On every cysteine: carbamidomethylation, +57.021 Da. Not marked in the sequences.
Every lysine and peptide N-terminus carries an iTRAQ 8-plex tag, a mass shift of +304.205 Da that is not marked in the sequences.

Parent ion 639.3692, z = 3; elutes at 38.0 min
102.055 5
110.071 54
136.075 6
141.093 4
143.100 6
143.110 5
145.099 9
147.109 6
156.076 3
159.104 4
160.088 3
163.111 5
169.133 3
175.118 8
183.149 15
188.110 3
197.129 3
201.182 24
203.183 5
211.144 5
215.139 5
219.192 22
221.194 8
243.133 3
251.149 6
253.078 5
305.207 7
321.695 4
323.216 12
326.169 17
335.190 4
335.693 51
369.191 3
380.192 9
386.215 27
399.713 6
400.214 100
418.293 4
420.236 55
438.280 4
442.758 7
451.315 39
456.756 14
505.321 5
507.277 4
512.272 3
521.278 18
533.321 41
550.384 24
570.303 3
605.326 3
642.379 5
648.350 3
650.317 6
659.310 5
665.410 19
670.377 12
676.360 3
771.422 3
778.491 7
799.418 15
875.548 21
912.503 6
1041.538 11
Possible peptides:
#1 DIHEIEPLDVK (99%)
PTMs: only the fixed ones; Molecular formula: C72[13C]14H142N20[15N]2O26; Bonds covered: 10 of 10; Residues the ladder does not order: none
Assigned peaks: y1 at 451.315, y2 at 550.384, y3 at 665.410, y4 at 778.491, y5 at 875.548, y5++ at 438.280, b1 at 420.236, b2 at 533.321, b3 at 670.377, b3++ at 335.693, b4 at 799.418, b4++ at 400.214, b5 at 912.503, b5++ at 456.756, b6 at 1041.538, b6++ at 521.278, b6-H2O++ at 512.272, a2 at 505.321, a3 at 642.379, a4 at 771.422, int. PL-CO at 183.149, int. PL at 211.144, int. EI-CO at 215.139, int. EI at 243.133, int. IH at 251.149, int. PLD at 326.169, int. IHE at 380.192, imm(E) at 102.055, imm(H) at 110.071

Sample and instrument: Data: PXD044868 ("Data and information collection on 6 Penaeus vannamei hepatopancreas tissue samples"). This sample is of Penaeus vannamei origin. Conditions of this sample: material: hepatopancreas; treatment: white spot syndrome virus infection; time: 12 h post infection. For digestion, trypsin was used. Note that the instrument was Q Exactive HF.